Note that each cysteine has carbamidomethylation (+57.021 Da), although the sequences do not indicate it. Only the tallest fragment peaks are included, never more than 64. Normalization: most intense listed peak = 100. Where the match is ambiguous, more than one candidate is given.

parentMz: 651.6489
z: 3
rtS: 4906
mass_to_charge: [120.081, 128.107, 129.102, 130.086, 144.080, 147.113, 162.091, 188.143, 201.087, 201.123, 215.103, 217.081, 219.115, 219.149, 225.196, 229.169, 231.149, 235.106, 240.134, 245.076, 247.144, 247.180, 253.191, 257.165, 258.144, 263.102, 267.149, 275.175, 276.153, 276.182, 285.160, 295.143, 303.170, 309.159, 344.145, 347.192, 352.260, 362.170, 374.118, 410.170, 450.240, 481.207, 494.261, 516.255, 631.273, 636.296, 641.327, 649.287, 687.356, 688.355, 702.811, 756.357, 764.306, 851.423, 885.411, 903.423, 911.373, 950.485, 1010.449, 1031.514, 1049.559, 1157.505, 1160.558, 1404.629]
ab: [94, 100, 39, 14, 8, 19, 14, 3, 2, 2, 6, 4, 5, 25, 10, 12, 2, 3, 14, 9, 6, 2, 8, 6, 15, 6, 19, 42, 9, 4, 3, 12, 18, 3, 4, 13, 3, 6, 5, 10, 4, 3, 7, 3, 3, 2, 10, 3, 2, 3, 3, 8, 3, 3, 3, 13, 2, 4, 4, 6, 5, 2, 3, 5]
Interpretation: [Acetyl]-LFFVDEEKFDFFAEK - probable
Intensity explained: 81%; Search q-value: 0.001; Protein match: Long-chain-fatty-acid--CoA ligase, putative (TDE_0942, Q73P57); Residues: 128-142; Species: Treponema denticola; Precursor neutral mass: 1951.925 Da
Matched peaks: 120.081 -> F immonium, 128.107 -> a1, 129.102 -> y1-H2O, 130.086 -> y1-NH3, 147.113 -> y1, 201.087 -> int AE, 215.103 -> int VD, 217.081 -> int DE-CO, 219.149 -> int FV-CO, 235.106 -> int FD-CO, 245.076 -> int DE, 247.144 -> int FV, 258.144 -> y2-H2O, 263.102 -> int FD, 267.149 -> int FF-CO, 275.175 -> a2, 276.153 -> y2, 285.160 -> b2-H2O, 295.143 -> int FF, 303.170 -> b2, 344.145 -> int VDE, 347.192 -> y3, 362.170 -> int FVD, 374.118 -> int DEE, 410.170 -> int FDF, 450.240 -> b3, 481.207 -> int DFFA, 494.261 -> y4, 636.296 -> y10-H2O++, 641.327 -> y5, 702.811 -> y11++, 756.357 -> y6, 885.411 -> y7-H2O, 903.423 -> y7, 1031.514 -> y8, 1160.558 -> y9, 1404.629 -> y11

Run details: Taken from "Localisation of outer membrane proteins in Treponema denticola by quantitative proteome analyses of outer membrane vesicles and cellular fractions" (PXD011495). Species sampled: Treponema denticola ATCC 35405. Label-free proteomics of Treponema denticola outer membrane vesicles and cellular fractions to localise outer membrane proteins and lipoproteins. Whole cell samples are compared with other fractions across replicates. Digestion of the proteins employed trypsin. Note that the instrument was Q Exactive.